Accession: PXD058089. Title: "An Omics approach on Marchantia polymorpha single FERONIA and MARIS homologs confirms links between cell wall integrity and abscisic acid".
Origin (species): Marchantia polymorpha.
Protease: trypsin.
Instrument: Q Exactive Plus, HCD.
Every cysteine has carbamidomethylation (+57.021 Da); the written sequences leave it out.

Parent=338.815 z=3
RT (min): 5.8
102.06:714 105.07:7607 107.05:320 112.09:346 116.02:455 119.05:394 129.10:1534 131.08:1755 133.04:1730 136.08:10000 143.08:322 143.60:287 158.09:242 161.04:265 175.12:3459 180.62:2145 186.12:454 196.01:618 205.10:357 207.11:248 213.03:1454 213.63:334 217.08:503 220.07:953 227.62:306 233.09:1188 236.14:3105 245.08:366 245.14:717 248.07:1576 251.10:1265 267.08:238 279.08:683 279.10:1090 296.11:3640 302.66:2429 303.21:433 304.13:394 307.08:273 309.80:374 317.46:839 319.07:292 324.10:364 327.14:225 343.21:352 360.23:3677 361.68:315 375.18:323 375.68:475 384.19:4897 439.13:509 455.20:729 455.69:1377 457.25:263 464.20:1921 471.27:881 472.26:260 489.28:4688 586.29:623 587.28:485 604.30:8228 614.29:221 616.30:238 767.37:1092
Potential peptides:
1. SCYDEGKR	99%
Mods: only the fixed ones
Matched intensity: 76%
Bond coverage: 7 of 7
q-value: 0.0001
Neutral mass: 1013.423 Da
Labelled peaks: 175.12 is y(1) | 303.21 is y(2) | 360.23 is y(3) | 180.62 is y(3) 2+ | 489.28 is y(4) | 245.14 is y(4) 2+ | 604.30 is y(5) | 302.66 is y(5) 2+ | 767.37 is y(6) | 384.19 is y(6) 2+ | 464.20 is y(7) 2+ | 309.80 is y(7) 3+ | 248.07 is b(2) | 158.09 is y(1)-NH3 | 143.60 is y(2)-NH3 2+ | 343.21 is y(3)-NH3 | 471.27 is y(4)-H2O | 236.14 is y(4)-H2O 2+ | 586.29 is y(5)-H2O | 587.28 is y(5)-NH3 | 375.18 is y(6)-H2O 2+ | 375.68 is y(6)-NH3 2+ | 455.20 is y(7)-H2O 2+ | 455.69 is y(7)-NH3 2+ | 220.07 is a(2) | 186.12 is GK internal | 217.08 is DE-CO internal | 245.08 is DE internal | 251.10 is YD-CO internal | 279.10 is YD internal | 296.11 is CY-CO internal | 324.10 is CY internal | 439.13 is CYD internal | 102.06 is E immonium | 112.09 is R-NH3 immonium | 133.04 is C(cam) immonium | 136.08 is Y immonium